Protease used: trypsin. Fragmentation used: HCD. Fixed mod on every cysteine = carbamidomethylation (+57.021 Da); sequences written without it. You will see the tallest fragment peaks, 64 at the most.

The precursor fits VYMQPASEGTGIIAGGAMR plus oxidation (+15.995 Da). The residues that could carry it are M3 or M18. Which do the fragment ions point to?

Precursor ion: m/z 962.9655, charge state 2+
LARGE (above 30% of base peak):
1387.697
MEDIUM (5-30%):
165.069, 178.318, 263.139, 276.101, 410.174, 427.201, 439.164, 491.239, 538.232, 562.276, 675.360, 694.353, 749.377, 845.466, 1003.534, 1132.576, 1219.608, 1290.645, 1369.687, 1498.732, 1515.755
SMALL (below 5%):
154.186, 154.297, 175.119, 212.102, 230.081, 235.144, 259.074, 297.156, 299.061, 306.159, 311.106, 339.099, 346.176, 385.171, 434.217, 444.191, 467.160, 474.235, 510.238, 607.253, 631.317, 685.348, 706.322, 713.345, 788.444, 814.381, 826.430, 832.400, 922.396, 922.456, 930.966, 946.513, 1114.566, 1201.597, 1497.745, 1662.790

site: M3 | peptide: VYM[+15.9949]QPASEGTGIIAGGAMR. M3 accounts for y11 at 1003.534, y13 at 1219.608 and y15 at 1387.697, which M18 cannot do.

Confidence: near certain, 99%
Peaks accounted for: 175.119 [y1] | 306.159 [y2] | 434.217 [y4] | 491.239 [y5] | 562.276 [y6] | 675.360 [y7] | 788.444 [y8] | 845.466 [y9] | 946.513 [y10] | 1003.534 [y11] | 1132.576 [y12] | 1219.608 [y13] | 1290.645 [y14] | 1387.697 [y15] | 694.353 [y15(2+)] | 1515.755 [y16] | 1662.790 [y17] | 263.139 [b2] | 410.174 [b3] | 538.232 [b4] | 706.322 [b6] | 922.396 [b8] | 1114.566 [y12-18] | 1201.597 [y13-18] | 1369.687 [y15-18] | 685.348 [y15-18(2+)] | 1497.745 [y16-18] | 1498.732 [y16-17] | 749.377 [y16-18(2+)] | 346.176 [b3-64] | 474.235 [b4-64] | 235.144 [a2] | 510.238 [a4] | 930.966 [precursor-64(2+)] | 276.101 [internal M[+15.9949]Q] | 297.156 [internal QPA] | 311.106 [internal YM[+15.9949]] | 385.171 [internal PASE] | 439.164 [internal YM[+15.9949]Q] | 444.191 [internal M[+15.9949]QPA]